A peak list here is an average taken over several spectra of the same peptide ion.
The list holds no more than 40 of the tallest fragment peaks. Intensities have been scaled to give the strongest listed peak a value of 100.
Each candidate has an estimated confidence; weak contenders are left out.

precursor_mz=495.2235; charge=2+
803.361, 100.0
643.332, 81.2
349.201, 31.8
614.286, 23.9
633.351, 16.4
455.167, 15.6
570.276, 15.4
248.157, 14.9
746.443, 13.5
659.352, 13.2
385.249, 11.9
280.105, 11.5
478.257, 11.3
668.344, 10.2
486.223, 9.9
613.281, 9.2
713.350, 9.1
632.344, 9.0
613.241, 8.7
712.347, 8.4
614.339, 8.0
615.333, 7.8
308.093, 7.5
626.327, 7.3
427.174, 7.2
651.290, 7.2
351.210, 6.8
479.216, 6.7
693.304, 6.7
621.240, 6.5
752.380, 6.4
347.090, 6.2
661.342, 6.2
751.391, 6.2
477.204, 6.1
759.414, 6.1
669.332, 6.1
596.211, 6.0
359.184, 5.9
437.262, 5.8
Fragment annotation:
248.16  y2 +TK
349.20  y3 +T
643.33  y5 +FF
803.36  y6 +C(+57.02)
478.26  y4-H2O
455.17  internal C(+57.02)FF
Peptide call: GEC(+57.02)FFTTK, probability 0.99
Modified residues: carbamidomethylation on C3 | Theoretical neutral mass: 988.4324 Da | Share of listed intensity explained: 46% | Bonds covered: 4 of 7

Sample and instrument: Source species: Zea mays. The peptide ions were fragmented by CID.